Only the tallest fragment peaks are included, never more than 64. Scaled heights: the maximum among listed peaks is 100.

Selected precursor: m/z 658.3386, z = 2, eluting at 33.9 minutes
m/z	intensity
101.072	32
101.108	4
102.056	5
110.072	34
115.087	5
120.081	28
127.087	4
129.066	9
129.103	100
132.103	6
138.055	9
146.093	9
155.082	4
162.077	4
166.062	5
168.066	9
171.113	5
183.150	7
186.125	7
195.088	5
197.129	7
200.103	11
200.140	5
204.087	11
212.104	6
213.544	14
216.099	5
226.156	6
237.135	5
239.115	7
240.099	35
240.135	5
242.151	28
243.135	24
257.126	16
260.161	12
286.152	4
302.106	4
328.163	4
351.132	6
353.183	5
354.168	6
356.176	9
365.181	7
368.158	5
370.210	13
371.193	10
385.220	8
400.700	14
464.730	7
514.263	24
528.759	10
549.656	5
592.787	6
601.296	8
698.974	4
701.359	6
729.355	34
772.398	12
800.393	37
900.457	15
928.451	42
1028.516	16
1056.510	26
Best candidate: REVESQAQQQL - very high
Chemical formula: C53H90N18O21 | Error: +7.5 ppm | Matched intensity: 50% | Cleavages seen: 9 of 10 | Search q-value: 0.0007 | Source protein: Voltage-dependent L-type calcium channel subunit beta-3 (CACNB3, P54284) | Protein's organism: Homo sapiens | Precursor neutral mass: 1314.663 Da | Order taken from the database: R1-E2
Assigned peaks:
101.072	32	imm Q
101.108	4	none
102.056	5	imm E
110.072	34	none
115.087	5	none
120.081	28	none
127.087	4	none
129.066	9	none
129.103	100	none
132.103	6	y1
138.055	9	none
146.093	9	none
155.082	4	none
162.077	4	none
166.062	5	none
168.066	9	none
171.113	5	none
183.150	7	none
186.125	7	none
195.088	5	none
197.129	7	none
200.103	11	none
200.140	5	none
204.087	11	none
212.104	6	none
213.544	14	none
216.099	5	none
226.156	6	none
237.135	5	none
239.115	7	none
240.099	35	none
240.135	5	none
242.151	28	y2-H2O
243.135	24	y2-NH3
257.126	16	none
260.161	12	y2
286.152	4	b2
302.106	4	none
328.163	4	QAQ internal
351.132	6	none
353.183	5	none
354.168	6	none
356.176	9	b6-H2O^2+
365.181	7	b6^2+
368.158	5	none
370.210	13	y3-H2O
371.193	10	y3-NH3
385.220	8	b3
400.700	14	b7^2+
464.730	7	b8^2+
514.263	24	b4
528.759	10	b9^2+
549.656	5	none
592.787	6	b10^2+
601.296	8	b5
698.974	4	none
701.359	6	a6
729.355	34	b6
772.398	12	a7
800.393	37	b7
900.457	15	a8
928.451	42	b8
1028.516	16	a9
1056.510	26	b9

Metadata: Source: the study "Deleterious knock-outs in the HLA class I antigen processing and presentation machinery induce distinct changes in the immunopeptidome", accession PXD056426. Biological source: Homo sapiens. Conditions of this sample: strain: HAP1; material: cultured cells; extract: HLA class I immunopeptides (W6/32 immunoprecipitation). No enzymatic digestion preceded the measurement of these peptides. Fragmentation was carried out by HCD, with Q Exactive HF as the instrument.